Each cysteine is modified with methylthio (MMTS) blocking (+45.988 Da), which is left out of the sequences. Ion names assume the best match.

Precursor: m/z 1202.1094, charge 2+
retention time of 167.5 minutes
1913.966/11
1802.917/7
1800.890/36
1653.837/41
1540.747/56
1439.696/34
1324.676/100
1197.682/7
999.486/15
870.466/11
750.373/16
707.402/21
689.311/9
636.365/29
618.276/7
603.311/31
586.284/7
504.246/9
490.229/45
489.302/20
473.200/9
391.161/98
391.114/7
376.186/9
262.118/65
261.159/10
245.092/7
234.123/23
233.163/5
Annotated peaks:
m/z 489.302: y_4
m/z 636.365: y_5
m/z 707.402: y_6
m/z 870.466: y_7
m/z 1324.676: y_11
m/z 1439.696: y_12
m/z 1540.747: y_13
m/z 1653.837: y_14
m/z 1800.890: y_15
m/z 1913.966: y_16
m/z 262.118: b_2
m/z 391.161: b_3
m/z 490.229: b_4
m/z 603.311: b_5
m/z 750.373: b_6
m/z 245.092: b_2-NH3
m/z 473.200: b_4-NH3
m/z 586.284: b_5-NH3
m/z 234.123: a_2
m/z 233.163: int LF-CO
m/z 261.159: int LF
m/z 376.186: int FEV
m/z 618.276: int PIDEY
m/z 689.311: int PIDEYA
Peptide call: NFEVLFLTDPIDEYAFTQLK - 99%
Modified residues: none
Formula: C114H167N23O34
Theoretical neutral mass: 2402.2046 Da
Precursor error: -0.1 ppm
Matched intensity: 94%
Bond coverage: 12 of 19
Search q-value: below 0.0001
Stretches of unproven order: N1-F2, P10-E13, T17-K20

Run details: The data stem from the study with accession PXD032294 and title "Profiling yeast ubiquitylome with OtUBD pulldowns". The sample analysed here came from Saccharomyces cerevisiae. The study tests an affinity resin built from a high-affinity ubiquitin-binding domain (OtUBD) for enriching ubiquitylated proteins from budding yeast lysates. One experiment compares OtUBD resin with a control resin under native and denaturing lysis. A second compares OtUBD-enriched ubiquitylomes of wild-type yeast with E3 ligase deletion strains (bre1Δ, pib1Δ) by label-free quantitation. Experimental condition: material: whole cell lysate, affinity pulldown eluate; medium: YPD; time: mid-exponential phase. Proteins were proteolysed with trypsin. The instrument used was Q Exactive.